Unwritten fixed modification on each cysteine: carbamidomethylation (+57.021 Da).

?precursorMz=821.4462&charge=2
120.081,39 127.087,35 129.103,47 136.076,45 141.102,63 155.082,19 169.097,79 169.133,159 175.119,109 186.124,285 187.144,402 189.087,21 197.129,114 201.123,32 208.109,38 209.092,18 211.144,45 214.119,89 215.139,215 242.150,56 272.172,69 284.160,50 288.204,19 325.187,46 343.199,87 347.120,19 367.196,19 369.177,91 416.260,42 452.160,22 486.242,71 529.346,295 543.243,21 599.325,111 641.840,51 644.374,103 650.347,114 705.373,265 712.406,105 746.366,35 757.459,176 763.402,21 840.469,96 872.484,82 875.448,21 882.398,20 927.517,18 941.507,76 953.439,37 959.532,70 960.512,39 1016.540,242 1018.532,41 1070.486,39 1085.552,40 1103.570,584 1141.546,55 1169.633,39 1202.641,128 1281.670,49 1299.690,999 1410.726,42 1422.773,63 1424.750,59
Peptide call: TLQPVSGSDIDLQLR
Match confidence: 99%
Modifications: none
Chemical formula: C70H120N20O25
Calculated mass: 1640.8733 Da
Backbone bonds with an ion: 12 of 14
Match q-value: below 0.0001
Neutral mass: 1640.878 Da
Labelled peaks: 175.12 (y1); 187.14 (a2); 197.13 (b2-18); 215.14 (b2); 242.15 (int. LQ); 284.16 (int. PVS); 288.20 (y2); 325.19 (b3-18); 343.20 (b3); 347.12 (int. SGSD); 416.26 (y3); 529.35 (y4); 543.24 (int. PVSGSD); 641.84 (y12-17^2); 644.37 (y5); 650.35 (y12^2); 705.37 (y13-18^2); 757.46 (y6); 872.48 (y7); 941.51 (y8-18); 1016.54 (y9); 1085.55 (y10-18); 1103.57 (y10); 1202.64 (y11); 1281.67 (y12-18); 1299.69 (y12); 1410.73 (y13-17)

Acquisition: Digestion enzyme: trypsin. Which instrument and fragmentation? Q Exactive HF and HCD.